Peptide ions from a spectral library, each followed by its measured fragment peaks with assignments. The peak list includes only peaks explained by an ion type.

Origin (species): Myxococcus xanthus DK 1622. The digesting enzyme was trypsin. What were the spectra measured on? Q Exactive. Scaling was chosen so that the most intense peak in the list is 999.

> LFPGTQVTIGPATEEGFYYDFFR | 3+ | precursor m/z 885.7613
197.129, 141 "TI-H2O internal"
215.139, 148 "TI internal"
226.118, 174 "GPA internal"
231.097, 182 "TE internal"
233.165, 383 "a2"
261.160, 163 "b2"
384.187, 344 "PGTQ internal"
469.256, 494 "y3"
483.258, 455 "PGTQV internal"
743.408, 141 "b7"
747.345, 738 "y5"
910.410, 807 "y6"
939.523, 154 "b9-H2O"
957.537, 142 "b9"
1057.472, 360 "y7"
1114.502, 999 "y8"
1243.547, 544 "y9"
1372.582, 302 "y10"
1473.632, 256 "y11"
Conf.: 99%

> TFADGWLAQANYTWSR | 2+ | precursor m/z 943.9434
157.134, 83 "LA-CO internal"
159.092, 202 "W immonium"
175.119, 118 "y1"
185.128, 90 "LA internal"
221.128, 792 "a2"
249.123, 483 "b2"
262.151, 158 "y2"
320.160, 103 "b3"
359.135, 166 "DGW internal"
430.171, 95 "ADGW internal"
448.230, 133 "y3"
472.218, 93 "DGWL internal"
549.277, 237 "y4"
660.275, 70 "b6-H2O"
712.340, 129 "y5"
826.383, 241 "y6"
897.421, 405 "y7"
1008.462, 66 "y8-NH3"
1025.479, 531 "y8"
1079.493, 63 "y9-NH3"
1096.516, 999 "y9"
1209.600, 608 "y10"
1395.681, 195 "y11"
1452.704, 150 "y12"
1567.729, 221 "y13"
1638.770, 172 "y14"
Conf.: 99%

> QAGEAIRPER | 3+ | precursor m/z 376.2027
84.045, 282 "E-H2O immonium"
86.097, 999 "L/I immonium"
101.072, 105 "a1"
102.056, 189 "E immonium"
112.087, 176 "R-NH3 immonium"
159.077, 105 "GE-CO internal"
175.119, 502 "y1"
182.093, 102 "b2-H2O"
183.076, 203 "b2-NH3"
187.071, 183 "GE internal"
258.110, 54 "AGE internal"
279.162, 97 "y4 2+"
304.161, 159 "y2"
335.701, 113 "y5 2+"
370.200, 898 "prec-H2O 3+"
371.222, 612 "y6 2+"
401.215, 180 "y3"
426.736, 103 "y7-H2O 2+"
435.743, 116 "y7 2+"
439.192, 92 "b5-H2O"
464.255, 896 "y8 2+"
499.773, 327 "y9 2+"
540.289, 50 "y4-NH3"
Conf.: 99%

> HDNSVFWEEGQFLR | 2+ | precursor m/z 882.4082
175.119, 292 "y1"
235.082, 63 "b2-H2O"
253.093, 999 "b2"
288.201, 57 "y2"
349.125, 278 "b3-H2O"
367.136, 201 "b3"
435.273, 63 "y3"
436.157, 195 "b4-H2O"
454.168, 228 "b4"
525.246, 123 "a5"
535.226, 352 "b5-H2O"
553.236, 139 "b5"
620.352, 259 "y5"
700.306, 168 "b6"
749.396, 238 "y6"
873.406, 125 "prec-H2O 2+"
873.899, 198 "prec-NH3 2+"
878.436, 282 "y7"
886.385, 35 "b7"
1064.515, 487 "y8"
1211.584, 772 "y9"
1310.659, 182 "y10"
1397.689, 230 "y11"
1494.701, 70 "y12-NH3"
1511.728, 477 "y12"
1609.737, 57 "y13-NH3"
1626.751, 397 "y13"
Conf.: 99%

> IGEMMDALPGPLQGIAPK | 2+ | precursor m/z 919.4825
129.103, 73 "y1-H2O"
171.113, 78 "b2"
244.165, 116 "y2"
300.155, 200 "b3"
315.202, 79 "y3"
318.111, 140 "GEM internal"
365.219, 36 "LPGP internal"
403.201, 25 "a4"
431.195, 99 "b4"
449.153, 86 "GEMM internal"
485.313, 31 "y5"
493.278, 73 "PGPLQ internal"
550.298, 31 "PGPLQG internal"
562.237, 33 "b5"
748.299, 85 "b7"
823.508, 48 "y8"
977.578, 999 "y10"
1090.663, 116 "y11"
1276.722, 88 "y13"
Conf.: 99%